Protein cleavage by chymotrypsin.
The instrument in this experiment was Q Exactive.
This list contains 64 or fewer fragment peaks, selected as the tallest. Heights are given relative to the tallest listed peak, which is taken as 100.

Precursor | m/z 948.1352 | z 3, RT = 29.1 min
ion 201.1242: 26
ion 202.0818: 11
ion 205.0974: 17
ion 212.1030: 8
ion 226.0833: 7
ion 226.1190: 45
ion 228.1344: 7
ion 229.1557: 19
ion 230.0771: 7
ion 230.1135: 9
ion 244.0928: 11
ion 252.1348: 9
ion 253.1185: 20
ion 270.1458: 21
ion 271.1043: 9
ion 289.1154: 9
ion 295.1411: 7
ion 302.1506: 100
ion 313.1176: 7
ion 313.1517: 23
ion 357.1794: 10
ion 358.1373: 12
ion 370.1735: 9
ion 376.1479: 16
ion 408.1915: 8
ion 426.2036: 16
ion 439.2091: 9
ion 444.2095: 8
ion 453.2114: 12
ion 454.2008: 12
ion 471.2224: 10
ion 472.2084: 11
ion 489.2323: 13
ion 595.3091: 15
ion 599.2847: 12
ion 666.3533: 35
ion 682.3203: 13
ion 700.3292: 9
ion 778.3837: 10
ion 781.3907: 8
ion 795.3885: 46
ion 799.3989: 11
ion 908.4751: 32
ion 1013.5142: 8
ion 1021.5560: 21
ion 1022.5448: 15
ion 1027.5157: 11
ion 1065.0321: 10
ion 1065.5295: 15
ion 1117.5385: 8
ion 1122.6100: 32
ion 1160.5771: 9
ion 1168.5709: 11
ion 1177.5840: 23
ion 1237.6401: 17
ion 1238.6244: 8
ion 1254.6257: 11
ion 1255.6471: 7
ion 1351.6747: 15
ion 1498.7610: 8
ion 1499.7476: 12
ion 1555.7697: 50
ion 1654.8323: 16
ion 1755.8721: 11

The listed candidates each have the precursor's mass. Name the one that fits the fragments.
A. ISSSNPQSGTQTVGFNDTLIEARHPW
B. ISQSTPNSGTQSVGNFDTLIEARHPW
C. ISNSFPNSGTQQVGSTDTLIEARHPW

Choice A, ISSSNPQSGTQTVGFNDTLIEARHPW. Series b and y, matched ions: 20 for A, 15 for B and 11 for C.

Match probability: 99%
Ions assigned:
  201.1242 b2
  202.0818 int(SN)
  205.0974 y1
  212.1030 int(NP)
  226.1190 int(PQ)
  230.0771 int(ND)
  230.1135 int(TQ)
  270.1458 b3-H2O
  271.1043 int(SSN-H2O)
  289.1154 int(SSN)
  295.1411 int(PQS-H2O)
  302.1506 y2
  313.1517 int(PQS)
  357.1794 b4-H2O
  370.1735 int(PQSG)
  376.1479 int(SSSN)
  439.2091 y3
  444.2095 int(NDTL)
  471.2224 b5-H2O
  472.2084 b5-NH3
  489.2323 b5
  595.3091 y4
  666.3533 y5
  778.3837 y13^2
  795.3885 y6
  908.4751 y7
  1021.5560 y8
  1065.0321 y19^2
  1065.5295 y19^2+i
  1122.6100 y9
  1168.5709 y21-H2O^2
  1177.5840 y21^2
  1237.6401 y10
  1351.6747 y11
  1498.7610 y12
  1555.7697 y13
  1654.8323 y14
  1755.8721 y15